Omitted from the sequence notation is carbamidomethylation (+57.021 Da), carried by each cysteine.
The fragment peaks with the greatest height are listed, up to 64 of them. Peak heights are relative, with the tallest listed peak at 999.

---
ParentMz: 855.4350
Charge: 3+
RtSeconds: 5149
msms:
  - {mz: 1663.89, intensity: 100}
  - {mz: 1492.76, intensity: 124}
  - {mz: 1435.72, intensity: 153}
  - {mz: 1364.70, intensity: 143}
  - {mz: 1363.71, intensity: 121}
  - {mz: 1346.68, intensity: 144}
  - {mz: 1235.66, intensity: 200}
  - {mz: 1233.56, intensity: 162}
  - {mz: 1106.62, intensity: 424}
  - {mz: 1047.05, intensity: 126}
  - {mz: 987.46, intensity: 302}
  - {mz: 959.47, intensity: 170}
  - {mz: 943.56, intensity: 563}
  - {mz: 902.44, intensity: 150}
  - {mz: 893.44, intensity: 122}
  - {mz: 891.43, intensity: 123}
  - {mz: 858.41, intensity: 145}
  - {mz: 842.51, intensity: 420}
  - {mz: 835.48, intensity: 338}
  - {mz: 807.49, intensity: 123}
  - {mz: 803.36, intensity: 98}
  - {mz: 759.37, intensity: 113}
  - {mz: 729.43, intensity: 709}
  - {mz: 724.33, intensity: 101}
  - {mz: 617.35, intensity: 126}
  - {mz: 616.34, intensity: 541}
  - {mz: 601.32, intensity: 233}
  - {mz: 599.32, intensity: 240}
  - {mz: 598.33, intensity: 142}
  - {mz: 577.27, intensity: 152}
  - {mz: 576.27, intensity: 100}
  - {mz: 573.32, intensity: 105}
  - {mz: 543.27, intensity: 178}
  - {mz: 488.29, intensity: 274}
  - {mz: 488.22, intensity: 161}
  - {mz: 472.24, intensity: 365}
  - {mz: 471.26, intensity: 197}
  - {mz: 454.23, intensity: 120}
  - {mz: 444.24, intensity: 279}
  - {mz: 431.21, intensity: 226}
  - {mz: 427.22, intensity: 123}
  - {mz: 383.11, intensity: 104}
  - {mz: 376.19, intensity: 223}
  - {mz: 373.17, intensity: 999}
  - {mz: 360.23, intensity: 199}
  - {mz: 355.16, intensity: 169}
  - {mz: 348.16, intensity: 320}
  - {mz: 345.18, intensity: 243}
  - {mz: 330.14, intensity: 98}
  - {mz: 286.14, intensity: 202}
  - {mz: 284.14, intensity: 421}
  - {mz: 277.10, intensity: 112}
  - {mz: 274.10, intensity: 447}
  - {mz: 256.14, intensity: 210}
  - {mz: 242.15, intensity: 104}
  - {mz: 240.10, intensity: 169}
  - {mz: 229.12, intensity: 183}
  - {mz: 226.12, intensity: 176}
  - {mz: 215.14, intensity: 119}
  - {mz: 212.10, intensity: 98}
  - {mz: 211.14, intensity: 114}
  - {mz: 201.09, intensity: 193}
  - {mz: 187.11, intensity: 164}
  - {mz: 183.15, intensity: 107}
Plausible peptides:
  VSGEVPWFGIEQEYTLLQQNVK 99%
Modifications: none; Calculated mass: 2563.2959 Da; Precursor error: -4.9 ppm; Matched intensity: 66%; Cleavages seen: 15 of 21; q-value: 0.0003
Ion assignments: [(187.11, "b2"), (215.14, "TL internal"), (226.12, "b3-H2O"), (229.12, "EV internal"), (242.15, "LQ internal"), (256.14, "PW-CO internal"), (274.10, "SGE internal"), (284.14, "PW internal"), (286.14, "GEV internal"), (345.18, "a4"), (355.16, "b4-H2O"), (360.23, "y3"), (373.17, "b4"), (431.21, "PWF internal"), (444.24, "a5"), (454.23, "b5-H2O"), (471.26, "y4-NH3"), (472.24, "b5"), (488.29, "y4"), (599.32, "y5-NH3"), (601.32, "PWFGI internal"), (616.34, "y5"), (729.43, "y6"), (842.51, "y7"), (902.44, "b8"), (943.56, "y8"), (959.47, "b9"), (1047.05, "y17^2"), (1106.62, "y9"), (1235.66, "y10"), (1363.71, "y11"), (1492.76, "y12")]

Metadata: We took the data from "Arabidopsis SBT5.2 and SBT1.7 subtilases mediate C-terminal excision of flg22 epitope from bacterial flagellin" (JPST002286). The sample: organism: Arabidopsis thaliana; strain: Columbia; material: leaf apoplastic fluid; genotype: wild type; extract: Lys-C/trypsin digest. Digestion enzyme: trypsin. MS/MS on Q Exactive, fragmentation by HCD.